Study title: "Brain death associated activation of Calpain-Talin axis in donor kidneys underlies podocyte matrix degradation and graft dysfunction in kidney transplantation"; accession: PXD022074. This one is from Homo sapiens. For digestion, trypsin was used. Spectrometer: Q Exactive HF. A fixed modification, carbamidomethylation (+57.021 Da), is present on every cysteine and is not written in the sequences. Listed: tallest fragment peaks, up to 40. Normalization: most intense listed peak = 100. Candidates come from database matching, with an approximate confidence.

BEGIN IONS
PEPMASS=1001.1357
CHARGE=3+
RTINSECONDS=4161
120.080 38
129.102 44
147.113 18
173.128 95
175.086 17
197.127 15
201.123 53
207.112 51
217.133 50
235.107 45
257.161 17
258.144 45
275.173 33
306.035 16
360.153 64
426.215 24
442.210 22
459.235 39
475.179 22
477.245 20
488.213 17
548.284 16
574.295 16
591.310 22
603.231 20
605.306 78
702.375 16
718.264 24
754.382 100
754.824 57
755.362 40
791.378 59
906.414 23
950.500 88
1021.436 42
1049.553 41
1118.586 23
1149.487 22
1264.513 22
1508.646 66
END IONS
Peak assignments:
* 147.113 = y1
* 275.173 = y2
* 477.245 = y3
* 548.284 = y4
* 605.306 = y5
* 791.378 = y6
* 906.414 = y7
* 1021.436 = y8
* 1149.487 = y9
* 1264.513 = y10
* 1508.646 = y12
* 754.824 = y12²⁺
* 235.107 = b2
* 591.310 = b5
* 754.382 = b6
* 426.215 = b7²⁺
* 950.500 = b8
* 1049.553 = b9
* 129.102 = y1-H2O
* 257.161 = y2-H2O
* 258.144 = y2-NH3
* 459.235 = y3-H2O
* 574.295 = b5-NH3
* 1118.586 = b10-H2O
* 207.112 = a2
* 173.128 = int. SI-CO
* 197.127 = int. PV
* 201.123 = int. SI
* 360.153 = int. DPF
* 475.179 = int. DPFD
* 488.213 = int. PFDQ
* 718.264 = int. PFDQDD
* 120.080 = F immonium
Match: SFIKDYPVVSIEDPFDQDDWGAW[+15.9949]QK
Confidence: 0.90
Modified residues: oxidation on W23 | Theoretical neutral mass: 3000.3818 Da | Precursor mass error: +1.2 ppm | Bond coverage: 17 of 24 | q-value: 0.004 | Source protein: Alpha-enolase (ENO1, P06733) | Protein positions: 282-306 | Residues whose order the peaks leave open: S1-F2, I3-D5, S10-D13, P14-F15